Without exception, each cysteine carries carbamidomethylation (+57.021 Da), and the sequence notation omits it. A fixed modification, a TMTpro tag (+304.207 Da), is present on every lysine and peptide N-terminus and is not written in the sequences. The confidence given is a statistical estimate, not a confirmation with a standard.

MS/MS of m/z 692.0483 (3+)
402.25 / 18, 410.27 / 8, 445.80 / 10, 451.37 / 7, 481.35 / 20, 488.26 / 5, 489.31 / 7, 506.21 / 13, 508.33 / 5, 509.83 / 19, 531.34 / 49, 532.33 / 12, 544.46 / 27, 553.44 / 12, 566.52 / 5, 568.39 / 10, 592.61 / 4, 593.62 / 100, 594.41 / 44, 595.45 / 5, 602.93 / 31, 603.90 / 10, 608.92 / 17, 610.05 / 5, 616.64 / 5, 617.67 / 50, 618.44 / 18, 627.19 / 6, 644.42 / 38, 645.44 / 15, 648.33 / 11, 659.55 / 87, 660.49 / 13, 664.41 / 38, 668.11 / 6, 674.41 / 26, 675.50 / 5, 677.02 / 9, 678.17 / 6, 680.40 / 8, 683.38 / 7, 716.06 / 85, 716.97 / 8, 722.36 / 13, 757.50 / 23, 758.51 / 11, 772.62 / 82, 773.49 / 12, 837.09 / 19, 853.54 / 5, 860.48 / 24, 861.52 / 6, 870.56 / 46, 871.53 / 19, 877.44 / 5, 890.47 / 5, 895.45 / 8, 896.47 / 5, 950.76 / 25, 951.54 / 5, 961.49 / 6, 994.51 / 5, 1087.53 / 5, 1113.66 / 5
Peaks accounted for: y3+ at 402.25; a2+ at 508.33; b8++ at 509.83; y4+ at 531.34; y4+ isotope at 532.33; b9-H2O++ at 544.46; b9++ at 553.44; b10++ at 602.93; y5+ at 644.42; y5+ isotope at 645.44; b11++ at 659.55; y13++ at 677.02; b12++ at 716.06; b4+ at 722.36; y6+ at 757.50; y6+ isotope at 758.51; b13++ at 772.62; b14++ at 837.09; y7-NH3+ at 853.54; y7+ at 870.56; y7+ isotope at 871.53; b6+ at 890.47; b16++ at 950.76; b7+ at 961.49; b9-H2O+ at 1087.53; y10+ at 1113.66
Ranking:
1) ACAN(deam)PAAGSVILLENLR (probable)
Mods: deamidation on N4 | Monoisotopic mass: 2073.1213 Da | Error: +0.8 ppm | Share of listed intensity explained: 55% | Cleavages seen: 11 of 16 | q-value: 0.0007 | Observed mass: 2073.123 Da | Residues whose order the peaks leave open: A1-N4, P5-A6, N15-L16

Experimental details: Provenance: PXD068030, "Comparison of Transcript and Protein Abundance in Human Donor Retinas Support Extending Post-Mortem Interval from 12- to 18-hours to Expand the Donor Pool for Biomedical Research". Organism(s): Homo sapiens. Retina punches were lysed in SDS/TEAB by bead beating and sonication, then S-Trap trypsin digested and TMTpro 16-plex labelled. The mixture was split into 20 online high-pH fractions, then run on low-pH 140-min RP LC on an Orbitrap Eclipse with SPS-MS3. Peptides were generated by digestion with trypsin. The measurements used Orbitrap Eclipse as the mass spectrometer and CID for fragmentation. The fragment scans are low resolution (about ±0.5 m/z).